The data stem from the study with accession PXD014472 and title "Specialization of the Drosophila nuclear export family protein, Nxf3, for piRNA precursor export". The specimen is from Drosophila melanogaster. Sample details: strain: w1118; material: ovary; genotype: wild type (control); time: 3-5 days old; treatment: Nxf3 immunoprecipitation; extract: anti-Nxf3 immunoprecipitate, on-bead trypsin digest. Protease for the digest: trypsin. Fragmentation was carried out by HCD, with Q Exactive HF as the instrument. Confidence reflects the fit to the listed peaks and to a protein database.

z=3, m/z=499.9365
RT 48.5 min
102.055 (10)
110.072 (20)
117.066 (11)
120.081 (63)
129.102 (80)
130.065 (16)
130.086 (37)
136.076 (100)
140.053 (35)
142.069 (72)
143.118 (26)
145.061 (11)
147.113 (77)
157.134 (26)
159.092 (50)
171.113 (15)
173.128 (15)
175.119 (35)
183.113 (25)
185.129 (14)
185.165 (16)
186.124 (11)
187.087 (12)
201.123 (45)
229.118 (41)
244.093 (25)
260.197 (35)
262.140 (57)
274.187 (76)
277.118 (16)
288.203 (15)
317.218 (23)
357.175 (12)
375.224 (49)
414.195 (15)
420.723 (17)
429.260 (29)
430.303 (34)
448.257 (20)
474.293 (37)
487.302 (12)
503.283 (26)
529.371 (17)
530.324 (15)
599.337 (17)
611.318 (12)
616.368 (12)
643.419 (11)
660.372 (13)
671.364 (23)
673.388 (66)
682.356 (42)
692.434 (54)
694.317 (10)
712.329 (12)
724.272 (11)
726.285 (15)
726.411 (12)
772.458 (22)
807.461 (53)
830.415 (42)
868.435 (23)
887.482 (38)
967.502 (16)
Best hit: GKFEYSLGLNELK, 0.99
Modifications: none | Elemental formula: C69H108N16O21 | Monoisotopic mass: 1496.7875 Da | Share of listed intensity explained: 31% | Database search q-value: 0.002 | Neutral mass: 1496.788 Da
Assignments:
102.055 (10) <imm(E)>
110.072 (20) <unknown>
117.066 (11) <unknown>
120.081 (63) <imm(F)>
129.102 (80) <y1-H2O>
130.065 (16) <unknown>
130.086 (37) <y1-NH3>
136.076 (100) <imm(Y)>
140.053 (35) <unknown>
142.069 (72) <unknown>
143.118 (26) <unknown>
145.061 (11) <unknown>
147.113 (77) <y1>
157.134 (26) <unknown>
159.092 (50) <unknown>
171.113 (15) <unknown>
173.128 (15) <unknown>
175.119 (35) <unknown>
183.113 (25) <unknown>
185.129 (14) <unknown>
185.165 (16) <unknown>
186.124 (11) <b2>
187.087 (12) <unknown>
201.123 (45) <unknown>
229.118 (41) <unknown>
244.093 (25) <unknown>
260.197 (35) <y2>
262.140 (57) <unknown>
274.187 (76) <unknown>
277.118 (16) <unknown>
288.203 (15) <unknown>
317.218 (23) <unknown>
357.175 (12) <LNE internal>
375.224 (49) <unknown>
414.195 (15) <GLNE internal>
420.723 (17) <unknown>
429.260 (29) <unknown>
430.303 (34) <unknown>
448.257 (20) <unknown>
474.293 (37) <unknown>
487.302 (12) <unknown>
503.283 (26) <y4>
529.371 (17) <unknown>
530.324 (15) <unknown>
599.337 (17) <y5-NH3>
611.318 (12) <unknown>
616.368 (12) <y5>
643.419 (11) <unknown>
660.372 (13) <unknown>
671.364 (23) <unknown>
673.388 (66) <y6>
682.356 (42) <unknown>
692.434 (54) <unknown>
694.317 (10) <b6-H2O>
712.329 (12) <b6>
724.272 (11) <unknown>
726.285 (15) <unknown>
726.411 (12) <unknown>
772.458 (22) <unknown>
807.461 (53) <unknown>
830.415 (42) <unknown>
868.435 (23) <unknown>
887.482 (38) <unknown>
967.502 (16) <unknown>